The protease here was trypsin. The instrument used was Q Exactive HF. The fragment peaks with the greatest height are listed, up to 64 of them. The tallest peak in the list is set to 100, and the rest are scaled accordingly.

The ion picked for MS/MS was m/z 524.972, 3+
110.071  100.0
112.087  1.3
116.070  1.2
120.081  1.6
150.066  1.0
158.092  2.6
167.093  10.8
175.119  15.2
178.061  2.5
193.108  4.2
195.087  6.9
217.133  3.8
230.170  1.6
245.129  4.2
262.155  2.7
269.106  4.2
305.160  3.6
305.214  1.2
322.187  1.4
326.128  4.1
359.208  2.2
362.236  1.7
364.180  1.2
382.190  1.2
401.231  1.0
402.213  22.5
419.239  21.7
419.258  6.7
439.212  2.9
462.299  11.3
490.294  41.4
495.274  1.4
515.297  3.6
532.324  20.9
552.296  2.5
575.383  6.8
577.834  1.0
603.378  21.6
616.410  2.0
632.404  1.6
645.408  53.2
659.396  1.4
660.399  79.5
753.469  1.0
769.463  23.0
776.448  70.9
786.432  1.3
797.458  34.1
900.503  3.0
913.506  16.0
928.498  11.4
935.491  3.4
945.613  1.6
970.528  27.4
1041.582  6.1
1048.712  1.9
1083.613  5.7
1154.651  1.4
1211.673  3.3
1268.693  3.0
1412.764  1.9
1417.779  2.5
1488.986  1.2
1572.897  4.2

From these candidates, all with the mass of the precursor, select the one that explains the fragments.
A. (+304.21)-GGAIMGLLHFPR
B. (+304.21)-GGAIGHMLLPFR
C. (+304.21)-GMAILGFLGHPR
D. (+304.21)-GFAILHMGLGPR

The answer is B. For the b and y ions, the match counts are 11 for A, 19 for B, 3 for C and 3 for D.

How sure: 99%
Peak assignments:
175.119,y1
322.187,y2
419.239,y3
532.324,y4
645.408,y5
776.448,y6
913.506,y7
970.528,y8
1083.613,y9
1211.673,y11
362.236,b1
419.258,b2
490.294,b3
603.378,b4
660.399,b5
797.458,b6
928.498,b7
1041.582,b8
577.834,b9²⁺
158.092,y1-NH3
305.160,y2-NH3
401.231,y3-H2O
402.213,y3-NH3
515.297,y4-NH3
462.299,a3
575.383,a4
632.404,a5
769.463,a6
900.503,a7
1572.897,prec
167.093,int. GH-CO
195.087,int. GH
217.133,int. PF-CO
245.129,int. PF
269.106,int. HM
326.128,int. GHM
382.190,int. HML
439.212,int. IGHM
495.274,int. HMLL
110.071,immonium H
112.087,immonium R-NH3
120.081,immonium F
305.214,whole tag